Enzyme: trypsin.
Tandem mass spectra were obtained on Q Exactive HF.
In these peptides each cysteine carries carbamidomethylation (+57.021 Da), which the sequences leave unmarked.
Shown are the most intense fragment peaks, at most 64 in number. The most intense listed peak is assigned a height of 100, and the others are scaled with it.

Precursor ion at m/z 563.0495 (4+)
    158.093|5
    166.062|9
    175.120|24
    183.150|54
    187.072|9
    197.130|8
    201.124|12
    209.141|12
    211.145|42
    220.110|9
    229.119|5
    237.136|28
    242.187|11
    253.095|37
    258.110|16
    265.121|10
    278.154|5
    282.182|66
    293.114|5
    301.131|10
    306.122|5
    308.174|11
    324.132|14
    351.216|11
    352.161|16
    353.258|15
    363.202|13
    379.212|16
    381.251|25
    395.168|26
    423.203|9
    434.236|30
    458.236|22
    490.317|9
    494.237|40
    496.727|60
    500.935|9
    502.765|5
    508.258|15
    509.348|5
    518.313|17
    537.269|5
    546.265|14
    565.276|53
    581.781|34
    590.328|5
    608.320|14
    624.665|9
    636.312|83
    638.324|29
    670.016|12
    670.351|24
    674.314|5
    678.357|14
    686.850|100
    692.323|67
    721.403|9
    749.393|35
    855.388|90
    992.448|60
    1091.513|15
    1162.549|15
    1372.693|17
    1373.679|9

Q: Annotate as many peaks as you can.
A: 158.093: y1-17 | 175.120: y1 | 183.150: internal-PL-28 | 187.072: internal-DA | 209.141: internal-VH-28 | 211.145: internal-PL | 237.136: internal-VH | 242.187: internal-LK | 253.095: internal-HD | 258.110: internal-DAA | 265.121: internal-YE-28 | 282.182: internal-PLA | 293.114: internal-YE | 301.131: internal-HY | 308.174: internal-AVH | 324.132: internal-HDA | 351.216: a4 | 352.161: internal-VHD | 363.202: y3 | 379.212: b4 | 381.251: internal-PLAV | 395.168: internal-HDAA | 423.203: internal-AVHD | 434.236: y4 | 458.236: y12(3+) | 494.237: b5 | 496.727: y8(2+) | 500.935: y13(3+) | 502.765: y18(4+) | 518.313: internal-PLAVH | 546.265: y9(2+) | 565.276: b6 | 581.781: y10(2+) | 608.320: a7 | 636.312: b7 | 638.324: y11(2+) | 670.016: y18(3+) | 670.351: y18(3+) M+1 | 674.314: y6-18 | 686.850: y12(2+) | 692.323: y6 | 721.403: a8 | 749.393: b8 | 855.388: y7 | 992.448: y8 | 1091.513: y9 | 1162.549: y10 | 1372.693: y12

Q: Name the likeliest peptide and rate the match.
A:
1. AAVHDAALKPLAVHYEQ[Deamidated]ATSR | 98%